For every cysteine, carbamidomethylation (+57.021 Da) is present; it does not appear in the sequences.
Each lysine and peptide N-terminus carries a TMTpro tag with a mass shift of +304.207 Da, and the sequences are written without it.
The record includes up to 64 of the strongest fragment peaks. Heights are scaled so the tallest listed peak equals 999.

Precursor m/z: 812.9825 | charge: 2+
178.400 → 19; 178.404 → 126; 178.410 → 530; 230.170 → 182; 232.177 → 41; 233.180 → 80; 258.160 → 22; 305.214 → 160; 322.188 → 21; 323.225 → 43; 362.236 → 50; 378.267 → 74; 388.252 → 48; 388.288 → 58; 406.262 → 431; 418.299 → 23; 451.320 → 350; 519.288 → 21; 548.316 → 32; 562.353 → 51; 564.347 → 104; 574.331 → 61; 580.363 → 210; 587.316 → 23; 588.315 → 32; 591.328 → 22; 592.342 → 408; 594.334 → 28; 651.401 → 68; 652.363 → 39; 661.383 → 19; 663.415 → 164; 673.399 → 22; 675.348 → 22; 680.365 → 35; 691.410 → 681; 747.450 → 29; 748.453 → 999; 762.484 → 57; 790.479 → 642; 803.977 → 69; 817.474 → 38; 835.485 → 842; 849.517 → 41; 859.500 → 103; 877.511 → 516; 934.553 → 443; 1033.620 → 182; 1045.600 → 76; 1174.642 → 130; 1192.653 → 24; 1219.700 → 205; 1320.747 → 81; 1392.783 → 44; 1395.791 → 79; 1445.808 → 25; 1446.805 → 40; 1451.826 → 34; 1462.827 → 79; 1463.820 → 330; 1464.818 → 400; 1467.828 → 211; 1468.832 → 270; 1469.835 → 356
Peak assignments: 451.320 y1 +K | 580.363 y2 +E | 651.401 y3 +A | 748.453 y4 +P | 835.485 y5 +S | 934.553 y6 +V | 1033.620 y7 +V | 1219.700 y8 +W | 406.262 b1 +T | 592.342 b2 +W | 691.410 b3 +V | 790.479 b4 +V | 877.511 b5 +S | 1045.600 b7 +PA | 1174.642 b8 +E | 562.353 y2-H2O | 817.474 y5-H2O | 574.331 b2-H2O | 673.399 b3-H2O | 859.500 b5-H2O | 378.267 a1 | 564.347 a2 | 663.415 a3 | 762.484 a4 | 849.517 a5 | 803.977 parent-H2O++ | 305.214 intact tag
Proposed peptide: TWVVSPAEK
Posterior probability: 0.99
Error: +1.4 ppm; Intensity explained: 67%; Cleavages seen: 8 of 8; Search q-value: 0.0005; Species: Homo sapiens; Precursor neutral mass: 1623.950 Da; Order taken from the database: none

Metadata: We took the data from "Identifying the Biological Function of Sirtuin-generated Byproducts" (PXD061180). Sample species: Homo sapiens. HCT116 NP-40 lysates treated 30 min with 1 mM metabolite or water, heated 48-58 °C, soluble fraction pooled, SP3 trypsin/LysC digestion, TMTpro labelling, basic RP fractionation (12 fractions), nanoLC-MS/MS on Orbitrap Fusion Lumos, HCD MS2. Sample details: strain: HCT116; material: cell lysate; extract: soluble fraction after 48-58 °C heat gradient; multiplexed treatments: water control, O-acetyl-ADP-ribose, ADP-ribose, nicotinamide, NAD, AMP (1 mM each). The protease here was trypsin. Acquisition: HCD on Orbitrap Fusion Lumos.